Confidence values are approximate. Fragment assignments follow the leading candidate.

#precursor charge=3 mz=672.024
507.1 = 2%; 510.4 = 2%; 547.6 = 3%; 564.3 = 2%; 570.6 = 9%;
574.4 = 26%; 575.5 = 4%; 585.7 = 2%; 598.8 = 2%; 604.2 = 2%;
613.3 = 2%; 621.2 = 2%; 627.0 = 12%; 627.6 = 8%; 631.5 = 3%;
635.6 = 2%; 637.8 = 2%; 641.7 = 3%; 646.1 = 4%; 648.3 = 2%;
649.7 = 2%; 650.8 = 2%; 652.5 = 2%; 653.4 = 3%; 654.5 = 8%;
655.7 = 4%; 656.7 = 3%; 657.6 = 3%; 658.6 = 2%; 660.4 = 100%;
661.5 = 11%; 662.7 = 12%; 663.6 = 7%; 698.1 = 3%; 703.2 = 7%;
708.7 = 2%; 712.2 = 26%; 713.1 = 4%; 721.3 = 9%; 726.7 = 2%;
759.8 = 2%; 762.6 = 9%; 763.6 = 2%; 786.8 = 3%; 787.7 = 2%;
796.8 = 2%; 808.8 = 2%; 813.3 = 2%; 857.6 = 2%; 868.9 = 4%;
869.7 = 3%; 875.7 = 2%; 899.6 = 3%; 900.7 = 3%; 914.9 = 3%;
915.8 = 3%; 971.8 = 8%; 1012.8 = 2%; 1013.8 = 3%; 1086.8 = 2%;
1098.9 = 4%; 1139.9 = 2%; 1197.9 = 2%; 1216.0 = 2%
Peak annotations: {"574.4": "y5", "875.7": "y8 +LST", "570.6": "b11^2", "627.0": "b12^2 +L", "721.3": "b14^2 +ST", "613.3": "b6-NH3", "762.6": "y7 or y14-NH3^2", "575.5": "y5 M+1"}
Call: SDGTLRPVAIELSTPSSQR
Estimated probability: 0.60
Other contenders: anything else (0.40)
Precursor neutral mass: 2013.050 Da

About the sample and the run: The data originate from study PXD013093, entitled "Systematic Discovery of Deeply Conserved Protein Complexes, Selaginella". The sample was taken from Selaginella moellendorffii. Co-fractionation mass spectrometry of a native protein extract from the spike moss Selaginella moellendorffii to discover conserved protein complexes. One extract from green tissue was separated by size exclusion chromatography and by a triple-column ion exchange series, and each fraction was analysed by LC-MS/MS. Sample conditions: run type: fraction series; material: green tissue; extract: native protein extract, size exclusion chromatography; fraction: SEC fraction 20. For digestion, trypsin was used. The mass spectrometer was Orbitrap Fusion Lumos. The fragment scans are low resolution (about ±0.5 m/z).